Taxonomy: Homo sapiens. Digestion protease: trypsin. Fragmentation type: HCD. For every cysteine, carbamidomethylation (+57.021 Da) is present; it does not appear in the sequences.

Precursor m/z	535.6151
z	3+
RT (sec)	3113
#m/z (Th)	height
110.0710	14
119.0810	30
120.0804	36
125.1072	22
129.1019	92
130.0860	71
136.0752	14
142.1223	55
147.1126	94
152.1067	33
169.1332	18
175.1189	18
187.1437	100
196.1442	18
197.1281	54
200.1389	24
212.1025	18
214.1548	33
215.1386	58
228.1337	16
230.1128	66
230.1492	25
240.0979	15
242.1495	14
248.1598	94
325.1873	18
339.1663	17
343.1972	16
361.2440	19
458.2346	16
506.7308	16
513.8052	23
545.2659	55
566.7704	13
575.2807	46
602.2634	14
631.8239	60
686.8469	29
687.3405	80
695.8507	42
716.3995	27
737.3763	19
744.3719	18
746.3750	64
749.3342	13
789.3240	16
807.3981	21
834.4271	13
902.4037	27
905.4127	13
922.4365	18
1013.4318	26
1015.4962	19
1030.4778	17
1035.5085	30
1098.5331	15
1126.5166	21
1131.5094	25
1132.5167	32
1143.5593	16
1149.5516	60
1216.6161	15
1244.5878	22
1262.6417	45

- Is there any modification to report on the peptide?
  Modified: yes (deamidation on N5).

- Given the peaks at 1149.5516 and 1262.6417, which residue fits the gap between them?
  The gap comes to 113.0901. The residue that fits is leucine or isoleucine (L/I), residue mass 113.0841.

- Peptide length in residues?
  Length: 13 residues.

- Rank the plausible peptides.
  LTQLN[Deamidated]LDRCELTK (very strong, 99%)

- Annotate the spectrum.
  129.10 -> y1-H2O, 130.09 -> y1-NH3, 147.11 -> y1, 187.14 -> a2, 197.13 -> b2-H2O, 212.10 -> internal TQ-H2O, 214.15 -> internal QL-CO, 215.14 -> b2, 230.11 -> internal TQ, 230.15 -> y2-H2O, 242.15 -> internal QL, 248.16 -> y2, 325.19 -> b3-H2O, 343.20 -> b3, 361.24 -> y3, 566.77 -> y9-NH3^2+, 575.28 -> y9^2+, 631.82 -> y10^2+, 686.85 -> y11-H2O^2+, 687.34 -> y11-NH3^2+, 695.85 -> y11^2+, 737.38 -> y12-H2O^2+, 746.38 -> y12^2+, 1149.55 -> y9, 1244.59 -> b10, 1262.64 -> y10